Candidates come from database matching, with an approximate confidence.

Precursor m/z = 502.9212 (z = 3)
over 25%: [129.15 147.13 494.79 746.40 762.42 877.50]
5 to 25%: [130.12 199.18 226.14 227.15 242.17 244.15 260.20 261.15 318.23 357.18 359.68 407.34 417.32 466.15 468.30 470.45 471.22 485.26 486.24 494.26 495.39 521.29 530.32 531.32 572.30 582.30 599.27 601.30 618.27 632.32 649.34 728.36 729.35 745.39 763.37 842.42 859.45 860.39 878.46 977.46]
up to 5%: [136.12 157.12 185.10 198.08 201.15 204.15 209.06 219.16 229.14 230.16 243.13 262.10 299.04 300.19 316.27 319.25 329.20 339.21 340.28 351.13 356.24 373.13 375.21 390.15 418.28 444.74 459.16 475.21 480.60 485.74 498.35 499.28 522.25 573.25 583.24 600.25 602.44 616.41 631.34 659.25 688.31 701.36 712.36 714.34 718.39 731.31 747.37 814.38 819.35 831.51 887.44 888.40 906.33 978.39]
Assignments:
147.13  y1 +K
204.15  y2 +G
318.23  y4 +GG
417.32  y5 +V
530.32  y6 +I
601.30  y7 +A
745.39  y9 +GS
468.30  y11^2 +SC
572.30  b6
762.42  b8 +SC
819.35  b9 +G
906.33  b10 +S
977.46  b11 +A
129.15  y1-H2O
244.15  y3-NH3
300.19  y4-H2O
407.34  b5-H2O
418.28  y5 13C
531.32  y6 13C
573.25  b6 13C
602.44  y7 13C
763.37  b8 13C
978.39  b11 13C
Candidate: GGPRGFSCGSAIVGGGK
Reliability: near certain, 99%
Modifications: none | Molecular formula: C63H103N21O20S | Theoretical neutral mass: 1505.7409 Da | Matched intensity: 32% | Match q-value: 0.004 | Source protein: Keratin, type II cytoskeletal 4 (KRT4, P19013) | Position in protein: 10-26 | Precursor neutral mass: 1505.742 Da | Residues whose order the peaks leave open: G1-F6, S7-C8

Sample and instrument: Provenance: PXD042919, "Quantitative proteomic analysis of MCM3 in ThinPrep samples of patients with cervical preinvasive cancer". In terms of species, the sample is from Homo sapiens. The proteins had been digested by trypsin. The fragment scans are low resolution (about ±0.5 m/z).